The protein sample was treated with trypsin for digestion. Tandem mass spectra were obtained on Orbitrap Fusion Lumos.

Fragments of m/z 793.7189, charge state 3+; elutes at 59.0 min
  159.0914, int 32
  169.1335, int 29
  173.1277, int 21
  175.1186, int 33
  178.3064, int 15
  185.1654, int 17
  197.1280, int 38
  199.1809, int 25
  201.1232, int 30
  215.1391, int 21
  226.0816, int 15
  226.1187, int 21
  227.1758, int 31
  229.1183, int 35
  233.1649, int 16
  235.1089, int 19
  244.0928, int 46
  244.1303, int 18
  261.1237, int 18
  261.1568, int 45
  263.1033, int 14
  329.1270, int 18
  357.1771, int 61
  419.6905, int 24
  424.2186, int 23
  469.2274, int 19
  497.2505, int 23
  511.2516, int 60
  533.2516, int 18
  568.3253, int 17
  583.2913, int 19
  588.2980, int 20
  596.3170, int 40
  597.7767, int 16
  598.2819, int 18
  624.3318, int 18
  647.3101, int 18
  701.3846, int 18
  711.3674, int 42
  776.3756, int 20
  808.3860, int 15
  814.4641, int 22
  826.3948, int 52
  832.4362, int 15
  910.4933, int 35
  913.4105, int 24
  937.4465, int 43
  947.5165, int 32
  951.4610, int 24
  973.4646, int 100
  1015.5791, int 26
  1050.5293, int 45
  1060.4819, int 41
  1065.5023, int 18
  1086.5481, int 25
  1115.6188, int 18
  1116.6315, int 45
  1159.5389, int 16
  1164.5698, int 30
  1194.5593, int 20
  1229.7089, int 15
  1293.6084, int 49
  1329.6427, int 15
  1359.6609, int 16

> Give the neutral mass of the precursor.
Neutral mass = 3 × (m/z − 1.00728) = 2378.135 Da.

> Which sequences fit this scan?
VPVYHPDEINEIFDSISYNK - high, 99%

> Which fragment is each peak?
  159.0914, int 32 unknown
  169.1335, int 29 a(2)
  173.1277, int 21 internal SI-CO
  175.1186, int 33 unknown
  178.3064, int 15 unknown
  185.1654, int 17 unknown
  197.1280, int 38 b(2)
  199.1809, int 25 unknown
  201.1232, int 30 internal SI
  215.1391, int 21 unknown
  226.0816, int 15 internal NE-H2O
  226.1187, int 21 unknown
  227.1758, int 31 unknown
  229.1183, int 35 unknown
  233.1649, int 16 unknown
  235.1089, int 19 internal FD-CO
  244.0928, int 46 internal NE
  244.1303, int 18 y(2)-NH3
  261.1237, int 18 unknown
  261.1568, int 45 y(2)
  263.1033, int 14 internal FD
  329.1270, int 18 unknown
  357.1771, int 61 internal EIN
  419.6905, int 24 unknown
  424.2186, int 23 y(3)
  469.2274, int 19 b(8)++
  497.2505, int 23 internal PVYH
  511.2516, int 60 y(4)
  533.2516, int 18 unknown
  568.3253, int 17 a(5)
  583.2913, int 19 unknown
  588.2980, int 20 unknown
  596.3170, int 40 b(5)
  597.7767, int 16 unknown
  598.2819, int 18 unknown
  624.3318, int 18 y(5)
  647.3101, int 18 b(11)++
  701.3846, int 18 unknown
  711.3674, int 42 y(6)
  776.3756, int 20 unknown
  808.3860, int 15 b(7)
  814.4641, int 22 unknown
  826.3948, int 52 y(7)
  832.4362, int 15 unknown
  910.4933, int 35 unknown
  913.4105, int 24 unknown
  937.4465, int 43 b(8)
  947.5165, int 32 unknown
  951.4610, int 24 unknown
  973.4646, int 100 y(8)
  1015.5791, int 26 unknown
  1050.5293, int 45 b(9)
  1060.4819, int 41 unknown
  1065.5023, int 18 unknown
  1086.5481, int 25 y(9)
  1115.6188, int 18 unknown
  1116.6315, int 45 unknown
  1159.5389, int 16 unknown
  1164.5698, int 30 b(10)
  1194.5593, int 20 unknown
  1229.7089, int 15 unknown
  1293.6084, int 49 b(11)
  1329.6427, int 15 y(11)
  1359.6609, int 16 unknown

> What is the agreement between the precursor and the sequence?
The theoretical value, m/z 793.7216, yields a relative error of -3.4 ppm.

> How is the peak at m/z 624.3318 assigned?
The peak at m/z 624.3318 belongs to y(5), i.e. the last 5 residues (ISYNK), charge 1+.